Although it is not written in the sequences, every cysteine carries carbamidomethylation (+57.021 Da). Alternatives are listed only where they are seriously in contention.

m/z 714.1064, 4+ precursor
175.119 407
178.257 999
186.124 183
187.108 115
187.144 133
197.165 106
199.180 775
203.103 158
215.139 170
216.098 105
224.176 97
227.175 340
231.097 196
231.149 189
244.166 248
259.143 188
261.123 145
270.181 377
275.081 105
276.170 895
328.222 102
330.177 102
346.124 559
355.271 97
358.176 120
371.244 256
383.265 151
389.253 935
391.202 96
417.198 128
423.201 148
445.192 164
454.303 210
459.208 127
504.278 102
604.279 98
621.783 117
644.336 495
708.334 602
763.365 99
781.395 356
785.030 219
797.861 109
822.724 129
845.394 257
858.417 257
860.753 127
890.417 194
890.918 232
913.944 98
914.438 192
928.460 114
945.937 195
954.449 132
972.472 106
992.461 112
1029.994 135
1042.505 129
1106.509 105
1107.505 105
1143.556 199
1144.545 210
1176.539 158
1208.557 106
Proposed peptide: FKLITEDVQGKNCLTNFHGM(ox)DLTR, 95%
PTMs: oxidation on M20 | Chemical formula: C123H197N35O39S2 | Monoisotopic mass: 2852.3949 Da | Precursor error: +0.5 ppm | Source protein: Small ribosomal subunit protein eS1 (RPS3A, P61247) | Neutral mass: 2852.396 Da
Fragment annotation:
y(1) 175.12
b(3)-H2O++ 186.12
b(2)-NH3 259.14
b(2) 276.17
int. LIT 328.22
int. TED 346.12
int. KLI 355.27
b(3)-H2O 371.24
b(3) 389.25
y(7)-CH4SO++ 391.20
y(7)++ 423.20
int. TEDV 445.19
int. ITED 459.21
y(4) 504.28
y(10)++ 604.28
y(6)-CH4SO 644.34
y(6) 708.33
y(7)-CH4SO 781.40
y(13)++ 797.86
y(7) 845.39
y(15)-CH4SO++ 858.42
y(15)++ 890.42
y(15)++ 13C 890.92
y(8)-CH4SO 928.46
y(16)-NH3++ 945.94
y(16)++ 954.45
y(8) 992.46
y(9)-CH4SO 1042.51
y(9) 1106.51
y(9) 13C 1107.51
y(10)-CH4SO 1143.56
y(20)-CH4SO++ 1144.55
y(20)++ 1176.54

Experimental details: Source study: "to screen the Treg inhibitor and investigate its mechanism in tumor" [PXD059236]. The origin of the sample is Homo sapiens. Sample details: strain: HEK293T expressing RUNX1-Clu-Myc; genotype: overexpression of RUNX1-Clu-Myc; treatment: MG132 then Lanatoside C; dose: MG132 5 µM; time: MG132 1 h, then Lanatoside C 6 h. The proteins were cleaved with trypsin. The measurements used Orbitrap Fusion Lumos as the mass spectrometer and HCD for fragmentation.